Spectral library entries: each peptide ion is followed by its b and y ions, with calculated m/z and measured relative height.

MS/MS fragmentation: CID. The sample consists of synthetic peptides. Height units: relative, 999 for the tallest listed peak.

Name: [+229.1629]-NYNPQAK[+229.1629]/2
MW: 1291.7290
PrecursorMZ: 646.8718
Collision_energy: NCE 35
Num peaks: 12
344.213 370 b1
376.276 220 y1
447.313 90 y2
475.269 300 y6^2+
507.276 400 b2
575.371 230 y3
621.319 949 b3
672.424 999 y4
786.467 440 y5
846.431 240 b5
917.468 260 b6
949.530 310 y6

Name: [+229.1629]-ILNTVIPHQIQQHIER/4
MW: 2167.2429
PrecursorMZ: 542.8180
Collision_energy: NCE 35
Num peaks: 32
175.119 40 y1
270.812 50 y6^3+
304.162 10 y2
343.254 10 b1
396.879 70 y9^3+
417.246 20 y3
429.230 410 y10^3+
456.338 20 b2
462.257 10 y7^2+
466.925 70 y11^3+
499.948 30 y12^3+
526.286 40 y8^2+
533.630 10 y13^3+
554.305 30 y4
570.381 40 b3
571.645 10 y14^3+
584.675 20 b13^3+
594.815 140 y9^2+
609.339 20 y15^3+
623.379 10 b9^2+
643.342 999 y10^2+
665.384 20 b15^3+
671.429 160 b4
682.363 20 y5
699.884 250 y11^2+
749.418 40 y12^2+
770.497 200 b5
807.980 10 b12^2+
810.422 20 y6
883.581 90 b6
923.506 20 y7
1051.564 30 y8

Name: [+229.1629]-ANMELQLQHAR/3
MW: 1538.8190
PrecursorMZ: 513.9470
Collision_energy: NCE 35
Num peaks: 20
175.119 60 y1
192.111 30 y3^2+
246.156 110 y2
256.140 20 y4^2+
312.682 80 y5^2+
376.712 100 y6^2+
383.215 320 y3
415.250 210 b2
433.254 300 y7^2+
546.291 250 b3
624.358 589 y5
647.842 180 b9^2+
675.333 999 b4
683.361 150 b10^2+
752.416 290 y6
788.417 240 b5
865.500 80 y7
916.476 220 b6
1029.560 30 b7
1157.619 30 b8

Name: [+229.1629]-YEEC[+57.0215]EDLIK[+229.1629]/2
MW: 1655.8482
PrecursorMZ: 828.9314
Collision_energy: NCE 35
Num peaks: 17
359.239 20 y4^2+
376.276 410 y1
393.234 140 b1
489.360 130 y2
522.276 200 b2
602.444 819 y3
651.319 240 b3
717.471 180 y4
811.349 170 b4
846.513 70 y5
940.392 140 b5
1006.544 220 y6
1055.419 999 b6
1135.587 180 y7
1168.503 260 b7
1264.629 110 y8
1281.587 320 b8

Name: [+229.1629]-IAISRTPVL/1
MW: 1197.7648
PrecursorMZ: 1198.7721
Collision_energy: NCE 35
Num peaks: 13
343.254 92 b1
414.291 449 b2
429.271 10 y4
527.375 642 b3
585.372 61 y5
614.407 306 b4
672.404 71 y6
770.509 999 b5
785.488 133 y7
856.525 112 y8
871.556 449 b6
968.609 31 b7
1067.677 683 b8

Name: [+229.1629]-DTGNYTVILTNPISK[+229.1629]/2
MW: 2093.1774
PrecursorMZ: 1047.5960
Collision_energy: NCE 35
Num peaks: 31
345.197 90 b1
376.276 170 y1
446.245 70 b2
463.308 430 y2
503.266 60 b3
557.855 20 y8^2+
576.392 60 y3
617.309 270 b4
673.445 969 y4
780.373 340 b5
787.488 470 y5
824.977 10 y13^2+
875.501 10 y14^2+
881.420 500 b6
888.535 589 y6
980.489 999 b7
1001.619 929 y7
1093.573 959 b8
1114.703 729 y8
1206.657 519 b9
1213.772 340 y9
1307.704 220 b10
1314.819 300 y10
1421.747 430 b11
1477.883 120 y11
1518.800 40 b12
1591.926 30 y12
1631.884 100 b13
1648.947 70 y13
1718.916 60 b14
1749.995 90 y14

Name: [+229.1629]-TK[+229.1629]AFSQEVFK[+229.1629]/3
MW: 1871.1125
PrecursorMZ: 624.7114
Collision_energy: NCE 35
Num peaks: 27
331.218 50 b1
344.742 100 b2^2+
376.276 350 y1
380.260 210 b3^2+
440.260 270 y5^2+
453.794 490 b4^2+
483.777 100 y6^2+
497.310 340 b5^2+
523.344 829 y2
561.340 749 b6^2+
592.829 30 y8^2+
625.861 230 b7^2+
675.395 999 b8^2+
688.476 20 b2
748.929 120 b9^2+
751.455 250 y4
759.513 30 b3
771.458 70 y9^2+
879.514 90 y5
906.581 50 b4
966.546 170 y6
993.613 40 b5
1113.614 40 y7
1121.672 20 b6
1184.651 30 y8
1250.714 30 b7
1349.783 20 b8

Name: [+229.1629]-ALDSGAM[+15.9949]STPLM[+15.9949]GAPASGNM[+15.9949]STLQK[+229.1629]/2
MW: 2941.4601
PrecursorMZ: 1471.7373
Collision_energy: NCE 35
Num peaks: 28
504.334 71 y2
529.318 464 b3
616.350 71 b4
617.418 71 y3
673.372 71 b5
718.466 71 y4
744.409 178 b6
805.498 71 y5
827.411 143 y14^2+
891.444 143 b7
952.534 36 y6
978.476 107 b8
1066.576 71 y7
1079.524 464 b9
1123.598 107 y8
1210.630 178 y9
1289.661 250 b11
1378.720 999 y11
1436.696 250 b12
1449.757 107 y12
1493.718 36 b13
1506.778 214 y13
1564.755 428 b14
1653.814 71 y14
1732.845 71 b16
1819.877 36 b17
1863.951 464 y16
1964.998 71 y17

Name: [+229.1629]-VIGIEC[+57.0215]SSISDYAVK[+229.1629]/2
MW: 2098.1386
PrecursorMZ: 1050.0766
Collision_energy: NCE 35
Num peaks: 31
329.239 190 b1
376.276 460 y1
442.323 260 b2
475.344 230 y2
499.344 340 b3
546.381 190 y3
556.313 10 y8^2+
612.428 340 b4
709.445 999 y4
741.471 330 b5
744.366 20 y11^2+
824.472 110 y5
885.961 50 y14^2+
901.501 200 b6
911.504 500 y6
988.534 240 b7
1024.588 170 y7
1075.566 170 b8
1111.620 220 y8
1188.650 270 b9
1198.652 190 y9
1275.682 130 b10
1358.682 380 y10
1390.708 859 b11
1487.725 380 y11
1553.772 160 b12
1600.809 60 y12
1624.809 210 b13
1657.830 350 y13
1723.877 340 b14
1770.915 230 y14

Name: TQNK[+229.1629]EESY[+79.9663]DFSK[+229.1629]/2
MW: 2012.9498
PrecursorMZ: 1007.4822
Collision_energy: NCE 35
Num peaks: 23
376.276 100 y1
463.308 90 y2
592.757 60 y7^2+
610.376 460 y3
657.279 10 y8^2+
701.414 50 b4
702.798 40 b9^2+
725.403 40 y4
819.848 10 b11^2+
830.457 130 b5
835.908 170 y9^2+
892.929 250 y10^2+
959.500 999 b6
968.433 320 y5
1046.532 20 b7
1055.465 90 y6
1184.507 10 y7
1289.561 10 b8
1313.550 20 y8
1404.588 270 b9
1551.657 50 b10
1638.689 30 b11
1784.851 20 y10

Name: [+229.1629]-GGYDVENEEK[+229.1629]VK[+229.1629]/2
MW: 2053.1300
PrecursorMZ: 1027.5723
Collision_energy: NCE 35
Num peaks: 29
344.213 30 b2
376.276 220 y1
475.344 110 y2
507.276 70 b3
602.869 80 y6^2+
622.303 979 b4
667.390 30 y7^2+
716.924 509 y8^2+
721.372 160 b5
774.438 80 y9^2+
790.404 310 b10^2+
832.602 370 y3
839.938 340 b11^2+
850.414 380 b6
855.969 40 y10^2+
884.480 70 y11^2+
961.645 290 y4
964.457 170 b7
1090.687 140 y5
1093.500 310 b8
1204.730 370 y6
1222.542 370 b9
1333.773 230 y7
1432.841 999 y8
1547.868 110 y9
1579.800 210 b10
1678.869 310 b11
1710.931 30 y10
1767.953 30 y11